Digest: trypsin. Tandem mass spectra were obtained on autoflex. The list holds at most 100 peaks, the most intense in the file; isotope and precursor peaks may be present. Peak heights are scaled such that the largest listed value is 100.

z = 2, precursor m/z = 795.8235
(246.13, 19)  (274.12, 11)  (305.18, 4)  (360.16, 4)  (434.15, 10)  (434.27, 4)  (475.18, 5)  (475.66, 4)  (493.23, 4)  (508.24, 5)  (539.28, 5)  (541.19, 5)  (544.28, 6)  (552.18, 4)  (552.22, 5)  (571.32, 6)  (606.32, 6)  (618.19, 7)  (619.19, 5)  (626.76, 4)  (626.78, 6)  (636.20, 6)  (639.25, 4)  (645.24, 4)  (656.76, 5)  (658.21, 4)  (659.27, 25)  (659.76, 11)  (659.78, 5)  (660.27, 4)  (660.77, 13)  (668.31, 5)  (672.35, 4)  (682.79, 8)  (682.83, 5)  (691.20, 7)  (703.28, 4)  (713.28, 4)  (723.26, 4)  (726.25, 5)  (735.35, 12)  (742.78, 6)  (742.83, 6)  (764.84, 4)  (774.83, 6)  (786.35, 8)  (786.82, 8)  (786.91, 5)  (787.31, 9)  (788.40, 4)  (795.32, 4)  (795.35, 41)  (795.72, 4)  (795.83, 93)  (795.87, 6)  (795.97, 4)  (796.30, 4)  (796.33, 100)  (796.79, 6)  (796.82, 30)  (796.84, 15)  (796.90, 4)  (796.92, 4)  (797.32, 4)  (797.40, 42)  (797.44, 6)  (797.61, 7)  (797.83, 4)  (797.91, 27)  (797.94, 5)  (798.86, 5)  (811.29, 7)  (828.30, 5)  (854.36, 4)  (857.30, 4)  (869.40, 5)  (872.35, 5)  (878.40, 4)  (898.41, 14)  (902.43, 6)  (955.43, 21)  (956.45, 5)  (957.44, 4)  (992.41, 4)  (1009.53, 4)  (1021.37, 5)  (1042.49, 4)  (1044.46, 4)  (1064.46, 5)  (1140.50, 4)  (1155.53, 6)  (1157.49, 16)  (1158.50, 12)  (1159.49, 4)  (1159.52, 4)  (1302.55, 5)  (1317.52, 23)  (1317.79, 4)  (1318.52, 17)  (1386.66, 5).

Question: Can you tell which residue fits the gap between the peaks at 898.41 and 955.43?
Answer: The gap is 57.02, which matches glycine (G), residue mass 57.02.

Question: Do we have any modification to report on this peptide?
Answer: Yes (carbamidomethylation on C1, carbamidomethylation on C3 and deamidation on N4).

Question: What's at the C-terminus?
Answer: K = lysine.

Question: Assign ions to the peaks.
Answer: 305.18 = y3, 606.32 = y6, 735.35 = y7, 898.41 = y8, 955.43 = y9, 1157.49 = y11, 1317.52 = y12, 659.27 = y12 2+, 274.12 = b2, 434.15 = b3, 636.20 = b5, 618.19 = b5-H2O, 246.13 = a2, 786.82 = precursor-H2O 2+, 787.31 = precursor-NH3 2+, 619.19 = b5-H2O M+1, 1158.50 = y11 M+1, 1159.49 = y11 M+2, 1318.52 = y12 M+1

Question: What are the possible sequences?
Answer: C[Carbamidomethyl]IC[Carbamidomethyl]N[Deamidated]SGYEVDSTGK [0.95]

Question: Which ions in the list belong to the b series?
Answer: b2, b3 and b5.

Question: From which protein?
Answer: Fibrillin-1 (FBN1, P35555), residues 748 to 761.